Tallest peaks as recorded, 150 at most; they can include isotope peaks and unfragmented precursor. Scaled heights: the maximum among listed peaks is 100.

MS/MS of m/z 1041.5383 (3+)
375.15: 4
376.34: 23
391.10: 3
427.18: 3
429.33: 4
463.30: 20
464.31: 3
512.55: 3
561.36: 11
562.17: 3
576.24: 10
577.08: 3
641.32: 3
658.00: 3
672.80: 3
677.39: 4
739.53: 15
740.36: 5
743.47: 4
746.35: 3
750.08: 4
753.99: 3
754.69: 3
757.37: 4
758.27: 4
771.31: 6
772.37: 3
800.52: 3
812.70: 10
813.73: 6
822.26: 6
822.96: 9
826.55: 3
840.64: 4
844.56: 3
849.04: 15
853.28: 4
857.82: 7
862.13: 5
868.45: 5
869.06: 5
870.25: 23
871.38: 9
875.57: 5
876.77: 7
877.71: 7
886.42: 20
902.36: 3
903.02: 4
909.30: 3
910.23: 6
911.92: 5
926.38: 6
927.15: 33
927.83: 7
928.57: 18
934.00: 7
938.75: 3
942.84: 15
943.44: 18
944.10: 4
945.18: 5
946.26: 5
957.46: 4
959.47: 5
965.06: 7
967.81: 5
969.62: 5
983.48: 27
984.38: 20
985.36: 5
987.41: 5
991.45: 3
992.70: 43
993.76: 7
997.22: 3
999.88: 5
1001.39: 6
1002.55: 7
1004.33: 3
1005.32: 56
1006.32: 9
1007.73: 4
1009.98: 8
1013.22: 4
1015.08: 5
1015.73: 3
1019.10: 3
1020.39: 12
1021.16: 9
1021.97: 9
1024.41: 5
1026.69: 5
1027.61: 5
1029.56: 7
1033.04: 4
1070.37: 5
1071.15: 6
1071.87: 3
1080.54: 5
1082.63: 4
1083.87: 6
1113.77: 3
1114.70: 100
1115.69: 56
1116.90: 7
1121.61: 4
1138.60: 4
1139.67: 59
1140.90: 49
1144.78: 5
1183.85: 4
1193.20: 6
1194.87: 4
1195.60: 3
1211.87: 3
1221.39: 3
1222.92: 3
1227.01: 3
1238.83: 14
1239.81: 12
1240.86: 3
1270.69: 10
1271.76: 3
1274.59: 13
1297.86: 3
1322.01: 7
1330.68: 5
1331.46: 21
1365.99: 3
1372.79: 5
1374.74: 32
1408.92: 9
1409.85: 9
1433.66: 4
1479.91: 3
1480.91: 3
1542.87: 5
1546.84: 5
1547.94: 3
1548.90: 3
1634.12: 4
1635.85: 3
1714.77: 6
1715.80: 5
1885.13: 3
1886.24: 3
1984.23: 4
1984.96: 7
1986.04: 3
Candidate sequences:
1) [TMT6plex]-TTEPVEDIPC[Carbamidomethyl]GNTAGLVGVDQ[Deamidated]YISK[TMT6plex] (98%)
Monoisotopic mass: 3121.5895 Da
Ions assigned:
b8	1114.70
y8	1139.67
b8 M+1	1115.69
y17^2	1005.32
b17^2	992.70
y6	983.48
y1	376.34
y6 M+1	984.38
b6 or b15^2	886.42
y2	463.30
b16^2	943.44
b14-H2O^2	849.04
y4	739.53
y9	1238.83
b22^2	1274.59
y9 M+1	1239.81
b3	561.36
y3	576.24
y11	1408.92
y11 M+1	1409.85
b14	1714.77
y4 M+1	740.36
b14 M+1	1715.80
b12	1542.87
y7	1082.63
b5	757.37
b3 M+1	562.17
y12	1479.91
y3 M+1	577.08
y2 M+1	464.31
y12 M+1	1480.91

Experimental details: The sample analysed here came from Paratrimastix pyriformis. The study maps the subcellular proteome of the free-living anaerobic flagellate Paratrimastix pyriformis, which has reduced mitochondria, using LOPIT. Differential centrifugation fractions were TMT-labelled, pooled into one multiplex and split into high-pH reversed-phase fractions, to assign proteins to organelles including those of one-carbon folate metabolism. The digesting enzyme was trypsin. These are CID spectra acquired on Orbitrap Fusion. Fragment masses are of low resolution, good to about 0.5 m/z.